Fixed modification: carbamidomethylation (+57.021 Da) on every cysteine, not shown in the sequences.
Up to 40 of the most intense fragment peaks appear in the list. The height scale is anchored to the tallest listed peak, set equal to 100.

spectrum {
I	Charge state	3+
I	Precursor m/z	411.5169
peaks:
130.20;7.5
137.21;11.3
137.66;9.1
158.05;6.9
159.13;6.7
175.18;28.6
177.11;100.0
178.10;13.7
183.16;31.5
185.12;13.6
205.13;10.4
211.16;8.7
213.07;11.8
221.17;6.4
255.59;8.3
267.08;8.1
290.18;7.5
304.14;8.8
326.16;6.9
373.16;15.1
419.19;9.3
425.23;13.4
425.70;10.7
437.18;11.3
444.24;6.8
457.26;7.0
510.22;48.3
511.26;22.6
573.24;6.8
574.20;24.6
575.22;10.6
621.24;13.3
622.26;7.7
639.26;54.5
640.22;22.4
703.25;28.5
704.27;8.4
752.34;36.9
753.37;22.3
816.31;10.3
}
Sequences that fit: {"GFDPLEHM(ox)DR": "99%"}
PTMs: oxidation on M8; Monoisotopic mass: 1231.5292 Da; Intensity explained: 38%; Cleavages seen: 8 of 9; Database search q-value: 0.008; Protein match: 3-oxoacyl-[acyl-carrier-protein] synthase 2 (Tery_0451, Q119B4); Taxon: Trichodesmium erythraeum; Order taken from the database: G1-F2
Fragment annotation: 175.18 (y1) | 290.18 (y2) | 437.18 (y3) | 574.20 (y4) | 703.25 (y5) | 816.31 (y6) | 457.26 (y7^2) | 205.13 (b2) | 158.05 (y1-NH3) | 419.19 (y3-H2O) | 177.11 (a2) | 575.22 (y4+i) | 704.27 (y5+i)

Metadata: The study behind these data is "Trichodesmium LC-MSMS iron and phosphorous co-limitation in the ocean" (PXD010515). Sample from Trichodesmium erythraeum IMS101. The sample: strain: IMS101. The protein sample was treated with trypsin for digestion. Instrument used: Orbitrap Fusion. Low-resolution MS/MS; allow 0.5 m/z on fragment masses.